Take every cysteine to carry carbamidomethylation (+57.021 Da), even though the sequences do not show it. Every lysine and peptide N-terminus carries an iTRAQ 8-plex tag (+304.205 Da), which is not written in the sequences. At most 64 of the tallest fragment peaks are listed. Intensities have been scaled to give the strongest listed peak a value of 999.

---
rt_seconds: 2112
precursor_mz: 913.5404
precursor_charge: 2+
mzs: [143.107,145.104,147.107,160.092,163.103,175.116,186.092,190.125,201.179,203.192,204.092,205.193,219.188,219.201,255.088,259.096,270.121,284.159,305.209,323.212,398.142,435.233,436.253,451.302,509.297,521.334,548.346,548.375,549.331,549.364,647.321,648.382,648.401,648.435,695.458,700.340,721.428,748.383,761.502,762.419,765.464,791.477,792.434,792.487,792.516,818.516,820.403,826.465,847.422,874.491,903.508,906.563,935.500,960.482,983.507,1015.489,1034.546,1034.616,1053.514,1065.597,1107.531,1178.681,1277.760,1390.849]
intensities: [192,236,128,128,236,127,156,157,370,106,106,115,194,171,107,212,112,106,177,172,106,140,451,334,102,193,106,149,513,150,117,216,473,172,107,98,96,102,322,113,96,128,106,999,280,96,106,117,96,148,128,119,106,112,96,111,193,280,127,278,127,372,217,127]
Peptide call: MLVIGSEPPFK
Conf.: 0.98
Alternative assignments: none in contention
Molecular formula: C71[13C]14H140N18[15N]2O21S | Cleavages seen: 7 of 10 | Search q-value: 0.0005 | Neutral mass: 1825.066 Da
Ion assignments: 436.25 = b1; 521.33 = a2; 549.33 = b2; 648.40 = b3; 695.46 = y3; 761.50 = b4; 792.49 = y4; 818.52 = b5; 903.51 = y5-H2O; 1065.60 = y7; 1178.68 = y8; 1277.76 = y9; 1390.85 = y10

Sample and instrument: Organism: Arachis hypogaea. The digesting enzyme was trypsin. The mass spectrometer was TripleTOF 5600.